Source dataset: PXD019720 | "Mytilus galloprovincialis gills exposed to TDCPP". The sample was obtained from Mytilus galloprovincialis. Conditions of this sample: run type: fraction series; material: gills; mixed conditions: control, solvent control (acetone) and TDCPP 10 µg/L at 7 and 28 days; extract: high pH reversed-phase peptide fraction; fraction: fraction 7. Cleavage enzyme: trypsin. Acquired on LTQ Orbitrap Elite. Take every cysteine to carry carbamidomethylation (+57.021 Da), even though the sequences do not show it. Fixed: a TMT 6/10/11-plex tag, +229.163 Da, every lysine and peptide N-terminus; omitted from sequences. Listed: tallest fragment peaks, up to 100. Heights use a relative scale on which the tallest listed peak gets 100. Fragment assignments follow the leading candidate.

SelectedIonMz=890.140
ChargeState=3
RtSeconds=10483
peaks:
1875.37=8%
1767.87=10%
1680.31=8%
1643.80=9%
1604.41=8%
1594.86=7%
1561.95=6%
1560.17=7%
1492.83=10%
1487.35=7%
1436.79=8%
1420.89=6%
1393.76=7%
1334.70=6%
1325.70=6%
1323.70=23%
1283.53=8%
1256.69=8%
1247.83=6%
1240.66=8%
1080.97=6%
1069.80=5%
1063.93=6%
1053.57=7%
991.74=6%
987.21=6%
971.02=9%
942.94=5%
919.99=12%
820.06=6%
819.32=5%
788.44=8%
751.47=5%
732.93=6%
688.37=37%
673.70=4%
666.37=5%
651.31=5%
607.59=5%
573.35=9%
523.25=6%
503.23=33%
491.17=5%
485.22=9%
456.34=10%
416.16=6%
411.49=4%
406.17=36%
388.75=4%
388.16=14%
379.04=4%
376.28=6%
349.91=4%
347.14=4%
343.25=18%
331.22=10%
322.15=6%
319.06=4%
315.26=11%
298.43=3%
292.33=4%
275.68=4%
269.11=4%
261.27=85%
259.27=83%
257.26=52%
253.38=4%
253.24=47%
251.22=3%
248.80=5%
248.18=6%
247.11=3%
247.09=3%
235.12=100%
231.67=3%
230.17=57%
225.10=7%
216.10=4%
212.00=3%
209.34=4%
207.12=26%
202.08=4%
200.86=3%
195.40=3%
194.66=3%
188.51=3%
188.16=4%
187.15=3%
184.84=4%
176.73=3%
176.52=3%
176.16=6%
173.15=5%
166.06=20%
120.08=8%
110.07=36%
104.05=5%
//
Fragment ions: 104.05 -> immonium M, 110.07 -> immonium H, 230.17 -> cleaved tag, 269.11 -> y2, 322.15 -> internal PHS, 331.22 -> b1, 347.14 -> internal TMN, 388.16 -> y3-18, 406.17 -> y3, 485.22 -> y4-18, 503.23 -> y4, 573.35 -> b3, 688.37 -> b4, 788.44 -> b10-18^2+, 919.99 -> b12^2+, 1334.70 -> parent^2+
Rank 1: TLEDYKNAVTMNTLLPHSY
Probability: 99%
Chemical formula: C114[13C]8H192N26[15N]2O36S | Calculated monoisotopic mass: 2667.3984 Da | Bonds covered: 7 of 18 | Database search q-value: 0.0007 | Protein: S-methyl-5'-thioadenosine phosphorylase (MGAL_10B008149, A0A8B6EJH7) | Protein positions: 261-279 | Observed mass: 2667.398 Da